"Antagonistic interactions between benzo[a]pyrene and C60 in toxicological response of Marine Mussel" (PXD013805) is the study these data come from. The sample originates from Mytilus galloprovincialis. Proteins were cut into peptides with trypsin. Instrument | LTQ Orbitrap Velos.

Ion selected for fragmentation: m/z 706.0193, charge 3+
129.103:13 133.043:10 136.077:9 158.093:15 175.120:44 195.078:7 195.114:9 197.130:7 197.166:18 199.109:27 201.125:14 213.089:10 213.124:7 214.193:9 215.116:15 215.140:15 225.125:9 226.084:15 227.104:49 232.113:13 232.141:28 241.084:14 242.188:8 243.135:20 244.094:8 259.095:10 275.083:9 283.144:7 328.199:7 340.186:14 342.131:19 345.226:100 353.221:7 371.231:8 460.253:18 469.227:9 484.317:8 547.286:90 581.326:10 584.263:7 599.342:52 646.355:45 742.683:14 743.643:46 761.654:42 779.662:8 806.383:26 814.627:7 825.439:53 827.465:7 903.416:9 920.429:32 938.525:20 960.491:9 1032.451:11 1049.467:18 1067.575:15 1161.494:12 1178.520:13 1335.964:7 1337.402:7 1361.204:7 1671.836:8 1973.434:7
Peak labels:
175.12 y1 +R
232.14 y2 +G
345.23 y3 +L
460.25 y4 +D
547.29 y5 +S
646.36 y6 +V
806.38 y7 +C(cam)
920.43 y8 +N
1049.47 y9 +E
1178.52 y10 +E
242.19 b2 +KI
371.23 b3 +E
484.32 b4 +L
599.34 b5 +D
825.44 b7 +PE
938.53 b8 +I
1067.58 b9 +E
158.09 y1-17
215.12 y2-17
328.20 y3-17
1032.45 y9-17
1161.49 y10-17
353.22 b3-18
581.33 b5-18
340.19 b6-17^2
214.19 a2
199.11 internal PE-28
213.09 internal DP
215.14 internal IE-28
225.13 internal IE-18
226.08 internal EN-18
227.10 internal PE
241.08 internal EE-18
243.14 internal IE
244.09 internal EN
259.10 internal EE
275.08 internal NC(cam)
342.13 internal DPE
133.04 immonium C(cam)
Plausible peptides: {"KIELDPEIEENC(cam)VSDLGR": "99%"}
PTMs: carbamidomethylation on C12
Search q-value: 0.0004
Source protein: Golgi apparatus protein 1 (MGAL_10B091160, A0A8B6HJY5)
Organism: Mytilus galloprovincialis